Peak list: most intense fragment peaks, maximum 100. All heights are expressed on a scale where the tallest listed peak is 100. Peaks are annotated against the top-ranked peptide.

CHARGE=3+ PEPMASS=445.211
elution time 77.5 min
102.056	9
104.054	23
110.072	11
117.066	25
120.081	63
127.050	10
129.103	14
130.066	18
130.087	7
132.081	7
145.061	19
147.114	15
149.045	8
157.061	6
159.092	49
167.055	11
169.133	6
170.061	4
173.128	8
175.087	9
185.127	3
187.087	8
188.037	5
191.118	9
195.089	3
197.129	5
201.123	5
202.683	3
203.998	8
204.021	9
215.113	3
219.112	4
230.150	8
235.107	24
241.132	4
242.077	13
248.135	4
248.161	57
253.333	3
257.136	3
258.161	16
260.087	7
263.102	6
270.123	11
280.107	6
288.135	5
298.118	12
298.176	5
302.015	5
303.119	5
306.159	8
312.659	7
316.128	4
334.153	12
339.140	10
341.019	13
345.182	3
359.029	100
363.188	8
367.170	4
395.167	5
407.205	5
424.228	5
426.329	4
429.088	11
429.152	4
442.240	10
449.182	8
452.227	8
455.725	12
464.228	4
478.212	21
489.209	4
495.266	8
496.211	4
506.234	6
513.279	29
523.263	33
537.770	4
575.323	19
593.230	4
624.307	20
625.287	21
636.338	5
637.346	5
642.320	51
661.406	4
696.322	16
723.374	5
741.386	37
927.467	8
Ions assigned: y1 at 147.11; y2 at 248.16; y4 at 442.24; y5 at 513.28; y6 at 642.32; y7 at 741.39; y8 at 927.47; y9^2 at 537.77; b2 at 145.06; b3 at 260.09; b5 at 593.23; y1-18 at 129.10; y1-17 at 130.09; y2-18 at 230.15; y4-18 at 424.23; y5-18 at 495.27; y5-18^2 at 248.14; y6-18 at 624.31; y6-17 at 625.29; y6-18^2 at 312.66; y7-18 at 723.37; y8-17^2 at 455.73; b2-18 at 127.05; b3-18 at 242.08; a2 at 117.07; int(GH) at 195.09; int(DF-28) at 235.11; int(DF) at 263.10; int(FW-28) at 306.16; int(FW) at 334.15; int(AGHT) at 367.17; int(EAGH) at 395.17; int(DFW) at 449.18; immonium E at 102.06; immonium H at 110.07; immonium F at 120.08; immonium W at 159.09
First choice: GSDFWVEAGHTK
Assignment confidence: 0.99
PTMs: none
Calculated mass: 1332.6099 Da
Share of listed intensity explained: 53%
Bond coverage: 9 of 11
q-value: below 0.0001
Protein match: Titin (TTN, Q8WZ42)
Precursor neutral mass: 1332.611 Da
Order not shown by the fragments: G1-S2, G9-H10
Probable co-eluting peptide: NSHIAIAFDDTK, 3+, precursor 444.56. Ions: b3 at 339.14; y3 at 363.19; b4 at 452.23; y4 at 478.21; b5 at 523.26; y6 at 696.32

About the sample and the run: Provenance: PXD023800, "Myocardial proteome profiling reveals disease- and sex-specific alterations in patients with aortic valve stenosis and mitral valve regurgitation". Organism(s): Homo sapiens. Left ventricular myocardial biopsies from patients with aortic valve stenosis, mitral valve regurgitation and healthy donor hearts were profiled by label-free proteomics to find disease- and sex-specific protein changes. Individual samples were measured on an Orbitrap Fusion, and a pooled reference peptide mix from all groups was measured on a Q Exactive HF-X. Conditions of this sample: run type: pooled QC; method: Q Exactive HF-X, label-free data-dependent acquisition, unfractionated. The digest was prepared with trypsin. The peptide ions were fragmented by HCD.